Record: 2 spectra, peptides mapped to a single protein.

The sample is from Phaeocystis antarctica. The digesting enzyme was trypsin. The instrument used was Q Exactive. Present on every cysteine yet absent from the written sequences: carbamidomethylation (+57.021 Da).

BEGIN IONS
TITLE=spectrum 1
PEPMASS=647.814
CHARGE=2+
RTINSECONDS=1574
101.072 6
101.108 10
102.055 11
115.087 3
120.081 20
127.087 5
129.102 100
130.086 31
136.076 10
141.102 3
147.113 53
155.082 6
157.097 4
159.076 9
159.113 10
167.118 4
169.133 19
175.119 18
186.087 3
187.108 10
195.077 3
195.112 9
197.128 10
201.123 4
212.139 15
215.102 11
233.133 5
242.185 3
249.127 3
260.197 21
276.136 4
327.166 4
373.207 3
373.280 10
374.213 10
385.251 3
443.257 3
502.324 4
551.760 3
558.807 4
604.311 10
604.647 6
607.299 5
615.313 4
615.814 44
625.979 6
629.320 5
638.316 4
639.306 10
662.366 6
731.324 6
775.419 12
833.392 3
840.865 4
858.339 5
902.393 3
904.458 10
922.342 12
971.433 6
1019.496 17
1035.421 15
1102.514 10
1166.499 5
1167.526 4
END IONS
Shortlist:
1) KM(ox)DEGSEELLK | 99%
Fragment annotation: a1 (101.11); imm. E (102.06); y1-H2O (129.10); y1-NH3 (130.09); y1 (147.11); b2-CH4SO (212.14); y2-H2O (242.19); y2 (260.20); b2 (276.14); b3-CH4SO (327.17); y3 (373.28); y4 (502.32); parent-CH4SO 2+ (615.81); parent-NH3 2+ (639.31); y7 (775.42); y8 (904.46); b8 (922.34); b9-CH4SO (971.43); y9 (1019.50); b9 (1035.42)

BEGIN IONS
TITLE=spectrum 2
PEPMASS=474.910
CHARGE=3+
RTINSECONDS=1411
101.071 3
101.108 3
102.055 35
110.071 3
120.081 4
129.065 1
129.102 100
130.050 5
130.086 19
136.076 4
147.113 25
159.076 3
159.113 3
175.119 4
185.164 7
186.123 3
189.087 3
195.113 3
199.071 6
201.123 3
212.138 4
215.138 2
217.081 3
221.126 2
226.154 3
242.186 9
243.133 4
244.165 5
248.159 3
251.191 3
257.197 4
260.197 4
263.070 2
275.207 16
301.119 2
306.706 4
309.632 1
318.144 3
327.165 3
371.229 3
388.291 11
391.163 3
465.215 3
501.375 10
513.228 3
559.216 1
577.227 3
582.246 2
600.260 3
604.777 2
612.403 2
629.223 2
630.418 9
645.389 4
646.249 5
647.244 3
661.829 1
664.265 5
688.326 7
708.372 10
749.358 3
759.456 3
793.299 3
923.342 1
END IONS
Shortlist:
1) KM(ox)DEGSEELLKK | 99%
Fragment annotation: a1 (101.11); imm. E (102.06); y1-H2O (129.10); y1-NH3 (130.09); y1 (147.11); b2-CH4SO (212.14); y4 2+ (251.19); y2-H2O (257.20); y2 (275.21); y5-H2O 2+ (306.71); b3-CH4SO (327.17); y6-H2O 2+ (371.23); y3 (388.29); b3 (391.16); y4 (501.38); b5-CH4SO (513.23); b5-H2O (559.22); b5 (577.23); b6-CH4SO (600.26); y5-H2O (612.40); y5 (630.42); b6-H2O (646.25); b6 (664.27); y6 (759.46); b7 (793.30)

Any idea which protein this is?
ATP synthase subunit alpha (atpA, G9FIC2).

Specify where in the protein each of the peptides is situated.
KMDEGSEELLK (481-491), KMDEGSEELLKK (481-492).

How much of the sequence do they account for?
Covered residues: 12/501 (2%).